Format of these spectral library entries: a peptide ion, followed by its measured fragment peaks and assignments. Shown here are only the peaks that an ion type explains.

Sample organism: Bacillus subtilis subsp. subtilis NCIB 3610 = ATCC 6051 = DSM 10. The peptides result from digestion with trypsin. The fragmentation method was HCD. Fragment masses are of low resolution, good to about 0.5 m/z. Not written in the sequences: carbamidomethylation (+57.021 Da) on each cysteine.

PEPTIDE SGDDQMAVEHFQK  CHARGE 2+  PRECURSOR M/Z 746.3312
260.1 72 b3
275.3 25 y2
357.1 29 b4-H2O
375.1 83 b4
422.1 65 y3
485.1 36 b5-H2O
486.1 49 b5-NH3
503.1 33 b5
559.2 89 y4
560.2 24 y4+i
617.0 24 y10(2+) or b6-NH3
688.3 81 y5
858.4 100 y7
859.6 26 y7+i
989.3 67 y8
1100.4 26 y9-NH3
Match probability: 99%

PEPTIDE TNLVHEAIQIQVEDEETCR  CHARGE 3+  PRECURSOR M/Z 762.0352
428.2 38 b4
436.2 30 y3
503.9 36 b9(2+)
565.1 50 y4
694.4 85 b6 or y5
765.3 56 b7
809.2 51 y6
878.4 47 b8
879.6 23 b8+i
938.3 96 y7
1006.5 75 b9
1007.6 24 b9+i
1037.6 100 y8
1148.5 28 y9-NH3
1165.6 42 y9
Match probability: 99%